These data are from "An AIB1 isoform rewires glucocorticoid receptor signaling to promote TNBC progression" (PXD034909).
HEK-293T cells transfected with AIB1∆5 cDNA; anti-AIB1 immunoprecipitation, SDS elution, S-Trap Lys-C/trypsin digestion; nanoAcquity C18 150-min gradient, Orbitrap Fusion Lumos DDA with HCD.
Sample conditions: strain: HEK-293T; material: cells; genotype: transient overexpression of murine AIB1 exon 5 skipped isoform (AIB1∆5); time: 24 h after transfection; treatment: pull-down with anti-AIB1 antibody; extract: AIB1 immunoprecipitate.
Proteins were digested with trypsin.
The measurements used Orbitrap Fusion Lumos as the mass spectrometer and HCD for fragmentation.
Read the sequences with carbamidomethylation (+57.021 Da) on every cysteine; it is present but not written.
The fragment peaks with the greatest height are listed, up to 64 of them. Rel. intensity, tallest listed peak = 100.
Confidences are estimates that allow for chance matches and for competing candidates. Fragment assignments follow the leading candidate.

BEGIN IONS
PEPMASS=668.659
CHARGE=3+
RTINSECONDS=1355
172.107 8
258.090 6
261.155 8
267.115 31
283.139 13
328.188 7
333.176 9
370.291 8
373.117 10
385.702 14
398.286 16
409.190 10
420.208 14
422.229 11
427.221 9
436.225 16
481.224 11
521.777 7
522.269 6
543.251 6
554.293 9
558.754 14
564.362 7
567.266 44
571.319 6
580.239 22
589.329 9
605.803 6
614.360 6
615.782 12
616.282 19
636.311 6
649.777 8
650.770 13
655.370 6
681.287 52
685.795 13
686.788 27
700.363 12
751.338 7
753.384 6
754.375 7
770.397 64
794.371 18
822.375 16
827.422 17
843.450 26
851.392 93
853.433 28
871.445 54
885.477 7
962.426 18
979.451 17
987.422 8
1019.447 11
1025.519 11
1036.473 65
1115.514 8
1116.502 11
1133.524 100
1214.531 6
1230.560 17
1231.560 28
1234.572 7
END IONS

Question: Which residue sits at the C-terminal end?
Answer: Lysine (K).

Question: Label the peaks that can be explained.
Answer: 333.176 is y3 +GEK, 420.208 is y4 +S, 580.239 is y5 +C, 681.287 is y6 +T, 794.371 is y7 +L, 851.392 is y8 +G, 979.451 is y9 +Q, 1036.473 is y10 +G, 1133.524 is y11 +P, 567.266 is y11 2+, 1234.572 is y12 +T, 398.286 is b3 +RKL, 655.370 is b5 +PC, 328.188 is b5 2+, 770.397 is b6 +D, 385.702 is b6 2+, 871.445 is b7 +T, 436.225 is b7 2+, 1025.519 is b9 +PG, 605.803 is b11 2+ +QG, 962.426 is y9-NH3, 481.224 is y9-H2O 2+, 1019.447 is y10-NH3, 1115.514 is y11-H2O, 1116.502 is y11-NH3, 558.754 is y11-NH3 2+, 853.433 is b7-H2O, 427.221 is b7-H2O 2+, 370.291 is a3, 843.450 is a7, 258.090 is internal PC, 283.139 is internal PGQ, 373.117 is internal PCD, 554.293 is internal PGQGLT

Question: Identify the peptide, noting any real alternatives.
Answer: RKLPCDTPGQGLTCSGEK, 0.99

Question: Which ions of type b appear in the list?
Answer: b3, b5, b6, b7, b9 and b11.

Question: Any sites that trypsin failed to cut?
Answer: 2 missed: after R1 and K2.

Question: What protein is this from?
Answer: Nuclear receptor coactivator 3 (NCOA3, Q9Y6Q9), residues 18 to 35.

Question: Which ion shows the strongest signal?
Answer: m/z 1133.524 represents y11, namely the last 11 residues (PGQGLTCSGEK), charge 1+.